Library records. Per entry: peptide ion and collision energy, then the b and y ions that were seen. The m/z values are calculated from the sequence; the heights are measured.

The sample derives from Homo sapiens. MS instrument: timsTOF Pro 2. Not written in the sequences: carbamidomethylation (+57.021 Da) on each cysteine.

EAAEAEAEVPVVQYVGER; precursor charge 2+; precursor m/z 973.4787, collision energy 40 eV
361.183 | 61 (y3)
472.204 | 59 (b5)
601.246 | 91 (b6)
623.315 | 42 (y5)
672.284 | 39 (b7)
751.373 | 58 (y6)
801.326 | 100 (b8)
850.442 | 44 (y7)
900.395 | 62 (b9)
949.510 | 25 (y8)
997.447 | 72 (b10)
1046.563 | 61 (y9)
1145.631 | 13 (y10)
1274.674 | 52 (y11)
1345.711 | 66 (y12)

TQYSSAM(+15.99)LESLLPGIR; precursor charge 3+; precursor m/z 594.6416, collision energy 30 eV
442.277 | 77 (y4)
555.361 | 93 (y5)
638.278 | 53 (b6)
755.477 | 100 (y7)
785.313 | 23 (b7)
884.520 | 31 (y8)
898.398 | 49 (b8)
997.604 | 25 (y9)
1027.440 | 30 (b9)
1114.472 | 23 (b10)

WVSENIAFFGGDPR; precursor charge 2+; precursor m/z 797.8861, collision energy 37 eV
272.172 | 42 (y2)
286.155 | 47 (b2)
501.242 | 22 (y5)
502.230 | 13 (b4)
616.273 | 29 (b5)
648.310 | 34 (y6)
729.357 | 40 (b6)
795.378 | 27 (y7)
800.394 | 48 (b7)
866.416 | 100 (y8)
947.462 | 18 (b8)
979.500 | 6 (y9)
1093.542 | 29 (y10)
1094.531 | 32 (b9)
1222.585 | 14 (y11)
1309.617 | 30 (y12)